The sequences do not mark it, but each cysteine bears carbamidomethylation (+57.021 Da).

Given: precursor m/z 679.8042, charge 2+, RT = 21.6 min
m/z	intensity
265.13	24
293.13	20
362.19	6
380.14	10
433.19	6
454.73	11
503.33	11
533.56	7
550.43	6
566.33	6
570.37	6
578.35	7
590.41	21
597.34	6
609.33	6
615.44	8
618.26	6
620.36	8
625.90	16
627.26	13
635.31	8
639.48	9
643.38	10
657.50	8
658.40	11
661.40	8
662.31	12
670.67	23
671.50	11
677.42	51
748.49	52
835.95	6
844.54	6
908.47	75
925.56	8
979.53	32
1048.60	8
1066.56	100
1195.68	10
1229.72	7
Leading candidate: YESACASSGTAVR (confidence 99%)
Modifications: only the fixed ones
Molecular formula: C54H87N17O22S
Calculated mass: 1357.5932 Da
Mass error: +0.5 ppm
Share of listed intensity explained: 70%
Bond coverage: 8 of 12
Precursor neutral mass: 1357.594 Da
What each peak is: 265.13 a2, 293.13 b2, 362.19 b3-H2O, 380.14 b3, 433.19 b4-H2O, 454.73 y9++, 503.33 y5, 590.41 y6, 670.67 p-H2O++, 677.42 y7, 748.49 y8, 908.47 y9, 979.53 y10, 1048.60 y11-H2O, 1066.56 y11, 1195.68 y12

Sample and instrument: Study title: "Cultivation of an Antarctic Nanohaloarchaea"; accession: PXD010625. The study cultivates the Antarctic nanohaloarchaeon Candidatus Nanohaloarchaeum antarcticus and shows it depends on the haloarchaeal host Halorubrum lacusprofundi. Proteomics of an enrichment co-culture rich in the nanohaloarchaeon assessed its metabolic pathways and the very large SPEARE protein. Protein from one culture was separated by gel electrophoresis into molecular-weight slices, and each slice was analysed. Digestion protease: trypsin. Instrument: Orbitrap Fusion Lumos. MS2 resolution: low (0.5 m/z tolerance).